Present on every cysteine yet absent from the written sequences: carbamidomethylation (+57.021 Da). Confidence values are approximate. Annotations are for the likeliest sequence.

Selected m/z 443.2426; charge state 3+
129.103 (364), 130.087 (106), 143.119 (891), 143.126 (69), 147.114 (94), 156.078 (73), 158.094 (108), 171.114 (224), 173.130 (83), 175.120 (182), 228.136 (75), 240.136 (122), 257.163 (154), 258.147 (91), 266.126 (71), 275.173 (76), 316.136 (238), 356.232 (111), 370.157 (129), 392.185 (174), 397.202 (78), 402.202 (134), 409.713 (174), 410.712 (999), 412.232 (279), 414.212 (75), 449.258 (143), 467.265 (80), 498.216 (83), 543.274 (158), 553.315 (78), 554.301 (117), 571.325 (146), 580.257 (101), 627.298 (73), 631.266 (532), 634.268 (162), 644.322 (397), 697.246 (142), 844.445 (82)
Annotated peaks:
y1-H2O: 129.103
y1-NH3: 130.087
y1: 147.114
b2-NH3: 240.136
b2: 257.163
y2-NH3: 258.147
y2: 275.173
b3: 356.232
internal TMH: 370.157
y3: 412.232
y7-NH3++: 414.212
b4-NH3: 467.265
internal TMHQ: 498.216
y4: 543.274
b5-H2O: 553.315
b5-NH3: 554.301
b5: 571.325
y5-NH3: 627.298
y5: 644.322
y7: 844.445
Best match: KQVQSLTMHQK
Confidence: near certain, 99%
Next best: -
Mods: none
Chemical formula: C56H98N18O17S
Monoisotopic mass: 1326.7078 Da
Precursor mass error: -1.4 ppm
Explained intensity: 38%
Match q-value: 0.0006
Protein match: SWI/SNF-related matrix-associated actin-dependent regulator of chromatin subfamily E member 1-like isoform X1 (LOC113500358, A0A7E5W8B8)
Protein positions: 310-320
Species: Trichoplusia ni
Order taken from the database: K1-Q2

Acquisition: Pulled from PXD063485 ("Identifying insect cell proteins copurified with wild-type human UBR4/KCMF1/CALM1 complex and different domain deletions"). Derived from Trichoplusia ni. Enzymatic digestion was performed using trypsin. These are HCD spectra acquired on Orbitrap Exploris 480.